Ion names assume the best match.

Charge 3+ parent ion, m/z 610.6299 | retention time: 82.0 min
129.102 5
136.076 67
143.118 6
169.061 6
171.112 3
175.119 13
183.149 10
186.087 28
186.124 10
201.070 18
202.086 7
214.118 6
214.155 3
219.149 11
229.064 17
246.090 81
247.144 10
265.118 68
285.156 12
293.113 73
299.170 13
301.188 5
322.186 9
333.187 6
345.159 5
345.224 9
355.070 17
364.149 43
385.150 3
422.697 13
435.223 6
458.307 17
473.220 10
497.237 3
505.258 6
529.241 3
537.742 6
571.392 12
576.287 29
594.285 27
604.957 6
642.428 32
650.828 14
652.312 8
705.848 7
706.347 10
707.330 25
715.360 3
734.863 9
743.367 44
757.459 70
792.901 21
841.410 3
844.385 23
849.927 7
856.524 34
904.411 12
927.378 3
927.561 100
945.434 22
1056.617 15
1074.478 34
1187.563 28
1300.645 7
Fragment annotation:
  175.119 y1+
  333.187 y3+
  576.287 y5+
  707.330 y6+
  844.385 y7+
  422.697 y7++
  945.434 y8+
  473.220 y8++
  1074.478 y9+
  537.742 y9++
  1187.563 y10+
  594.285 y10++
  1300.645 y11+
  650.828 y11++
  743.367 y13++
  792.901 y14++
  849.927 y15++
  246.090 b2+
  345.159 b3+
  705.848 y12-H2O++
  706.347 y12-NH3++
  841.410 y15-NH3++
  229.064 b2-NH3+
  385.150 b4-NH3+
  604.957 p-NH3+++
  285.156 int. VGQ
  299.170 int. GQI
Possible identities:
#1 MNVGQILETHMGWASR - 0.99
Mods: none | Elemental formula: C78H124N24O23S2 | Precursor error: -1.8 ppm | Cleavages seen: 12 of 15 | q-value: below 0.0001 | Protein match: DNA-directed RNA polymerase subunit beta (rpoB, A1B015) | Location: 1143-1158 | Taxon: Paracoccus denitrificans | Neutral mass: 1828.868 Da

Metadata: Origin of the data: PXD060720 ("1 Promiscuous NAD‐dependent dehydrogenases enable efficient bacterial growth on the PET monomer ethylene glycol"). The sample material stems from Paracoccus denitrificans SD1. The peptides come from proteins digested with trypsin. The peptide ions were fragmented by HCD; the mass spectrometer was Orbitrap Exploris 480.